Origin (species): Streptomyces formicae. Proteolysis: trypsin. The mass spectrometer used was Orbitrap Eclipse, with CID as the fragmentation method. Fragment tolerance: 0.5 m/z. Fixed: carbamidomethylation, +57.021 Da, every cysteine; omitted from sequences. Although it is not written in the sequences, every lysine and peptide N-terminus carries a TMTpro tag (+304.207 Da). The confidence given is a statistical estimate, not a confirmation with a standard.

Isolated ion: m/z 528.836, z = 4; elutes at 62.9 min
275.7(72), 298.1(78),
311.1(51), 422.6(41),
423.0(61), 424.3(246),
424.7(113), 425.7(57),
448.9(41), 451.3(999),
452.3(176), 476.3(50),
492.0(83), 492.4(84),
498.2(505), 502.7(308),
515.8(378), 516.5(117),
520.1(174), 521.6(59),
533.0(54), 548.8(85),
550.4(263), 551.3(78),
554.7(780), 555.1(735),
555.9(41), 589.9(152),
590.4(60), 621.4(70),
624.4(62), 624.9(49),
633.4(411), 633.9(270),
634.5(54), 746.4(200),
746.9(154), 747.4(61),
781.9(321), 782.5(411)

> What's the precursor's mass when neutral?
That works out to 2111.315 Da: (m/z − 1.00728) × 4.

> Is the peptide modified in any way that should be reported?
No.

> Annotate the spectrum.
ion	m/z
y1 +K	451.3
y2 +V	550.4
y2++	275.7
y3 +A	621.4
y5++ +PE	424.3
b3++ +KIT	476.3
b4++ +I	533.0
b5++ +N	589.9
b6++ +S	633.4
b8++ +PE	746.4
b9++ +A	781.9
y1 isotope	452.3
y2 isotope	551.3

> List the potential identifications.
KITINSPEAVK
Certainty: confident